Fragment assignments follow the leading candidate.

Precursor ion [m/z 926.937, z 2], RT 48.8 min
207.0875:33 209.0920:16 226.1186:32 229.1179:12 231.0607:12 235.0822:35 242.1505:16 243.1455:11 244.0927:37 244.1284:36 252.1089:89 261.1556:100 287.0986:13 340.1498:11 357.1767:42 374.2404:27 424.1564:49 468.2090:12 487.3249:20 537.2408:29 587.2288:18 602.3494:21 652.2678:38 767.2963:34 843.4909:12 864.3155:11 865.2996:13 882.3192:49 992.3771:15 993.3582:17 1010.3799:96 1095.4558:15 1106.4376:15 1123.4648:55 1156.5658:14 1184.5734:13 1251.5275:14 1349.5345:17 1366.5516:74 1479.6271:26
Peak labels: [(261.1556, "y2 +NK"), (374.2404, "y3 +I"), (487.3249, "y4 +L"), (602.3494, "y5 +D"), (843.4909, "y7 +LQ"), (252.1089, "b2 +HN"), (424.1564, "b4 +GD"), (537.2408, "b5 +L"), (652.2678, "b6 +D"), (767.2963, "b7 +D"), (882.3192, "b8 +D"), (1010.3799, "b9 +Q"), (1123.4648, "b10 +L"), (1251.5275, "b11 +Q"), (1366.5516, "b12 +D"), (1479.6271, "b13 +L"), (243.1455, "y2-H2O"), (244.1284, "y2-NH3"), (1184.5734, "y10-NH3"), (235.0822, "b2-NH3"), (864.3155, "b8-H2O"), (865.2996, "b8-NH3"), (992.3771, "b9-H2O"), (993.3582, "b9-NH3"), (1106.4376, "b10-NH3"), (1349.5345, "b12-NH3"), (229.1179, "int. DL"), (231.0607, "int. DD"), (242.1505, "int. QL"), (244.0927, "int. DQ"), (287.0986, "int. NGD"), (357.1767, "int. DQL")]
Best match: HNGDLDDDQLQDLINK - 99%
PTMs: none
Formula: C76H121N23O31
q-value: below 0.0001
Stretches of unproven order: H1-N2, G3-D4, N15-K16

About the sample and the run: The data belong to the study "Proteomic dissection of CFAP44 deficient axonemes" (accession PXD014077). The sample was prepared from Leishmania mexicana MHOM/GT/2001/U1103. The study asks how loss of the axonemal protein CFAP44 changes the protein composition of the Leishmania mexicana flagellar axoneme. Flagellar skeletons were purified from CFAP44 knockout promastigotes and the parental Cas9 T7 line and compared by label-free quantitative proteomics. Conditions of this sample: strain: MHOM/GT/2001/U1103 Cas9 T7; material: flagellar skeletons (axonemes) of promastigotes; genotype: parental (Cas9 T7); extract: detergent- and salt-insoluble flagellar skeleton fraction. Cleavage enzyme: trypsin. Precursors were fragmented using HCD; instrument: Q Exactive.